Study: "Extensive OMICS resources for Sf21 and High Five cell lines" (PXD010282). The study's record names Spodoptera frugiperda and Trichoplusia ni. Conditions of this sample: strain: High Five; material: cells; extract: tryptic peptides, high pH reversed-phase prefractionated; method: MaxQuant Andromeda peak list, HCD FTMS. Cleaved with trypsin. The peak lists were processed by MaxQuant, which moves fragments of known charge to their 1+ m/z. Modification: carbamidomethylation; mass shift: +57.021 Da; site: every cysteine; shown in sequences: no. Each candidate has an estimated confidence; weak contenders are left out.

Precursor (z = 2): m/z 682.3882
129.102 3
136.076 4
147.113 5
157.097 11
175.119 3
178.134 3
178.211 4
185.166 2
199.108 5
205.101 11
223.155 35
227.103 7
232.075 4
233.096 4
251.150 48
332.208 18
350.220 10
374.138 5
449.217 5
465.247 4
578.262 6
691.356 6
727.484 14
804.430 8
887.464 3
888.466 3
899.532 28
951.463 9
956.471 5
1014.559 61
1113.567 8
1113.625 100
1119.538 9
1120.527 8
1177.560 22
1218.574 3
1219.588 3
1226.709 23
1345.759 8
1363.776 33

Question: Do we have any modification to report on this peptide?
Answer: Yes. Present: deamidation on N4.

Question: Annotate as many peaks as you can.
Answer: y(1) +R at 175.119, y(6) at 727.484, y(8) +GD at 899.532, y(9) +N[Deamidated] at 1014.559, y(10) +V at 1113.625, y(11) +L at 1226.709, b(2) +HL at 251.150, b(3) +V at 350.220, b(4) +N[Deamidated] at 465.247, b(3)-H2O at 332.208, a(2) at 223.155, parent at 1363.776

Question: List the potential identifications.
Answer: HLVN[Deamidated]GDVLILNR
Confidence: 0.99
Competing matches: nothing close

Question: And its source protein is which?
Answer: DNA-directed RNA polymerase subunit (LOC118268830, A0A9R0D404, Spodoptera frugiperda), residues 517 to 528; number of other genes with the same peptide: 2.